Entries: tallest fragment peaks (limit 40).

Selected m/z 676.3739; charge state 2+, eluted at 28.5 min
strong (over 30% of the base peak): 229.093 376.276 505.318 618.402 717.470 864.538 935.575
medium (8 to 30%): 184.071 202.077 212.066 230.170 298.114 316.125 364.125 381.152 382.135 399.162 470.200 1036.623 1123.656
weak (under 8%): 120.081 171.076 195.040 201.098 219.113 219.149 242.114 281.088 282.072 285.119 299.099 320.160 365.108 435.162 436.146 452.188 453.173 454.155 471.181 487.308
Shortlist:
1. NNSTAFVLEK[+229.1629] - firm
Modifications: a TMT 6/10/11-plex tag on K10 | Formula: C57[13C]4H99N14[15N]O19 | Theoretical neutral mass: 1350.7346 Da | Error: -1.0 ppm | Explained intensity: 83% | Bonds covered: 8 of 9 | Neutral mass: 1350.733 Da | Residues the ladder does not order: none
Assignments:
120.081,imm F
201.098,a2
212.066,b2-NH3
219.113,int AF
229.093,b2
230.170,cleaved tag
298.114,b3-H2O
299.099,b3-NH3
316.125,b3
320.160,int TAF
376.276,y1
399.162,b4-H2O
470.200,b5-H2O
471.181,b5-NH3
487.308,y2-H2O
505.318,y2
618.402,y3
717.470,y4
864.538,y5
935.575,y6
1036.623,y7
1123.656,y8

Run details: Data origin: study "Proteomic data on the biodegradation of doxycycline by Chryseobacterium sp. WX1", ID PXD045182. Taxon: Chryseobacterium sp. P567. Protease: trypsin. MS instrument: Orbitrap Exploris 480 | fragmentation: HCD.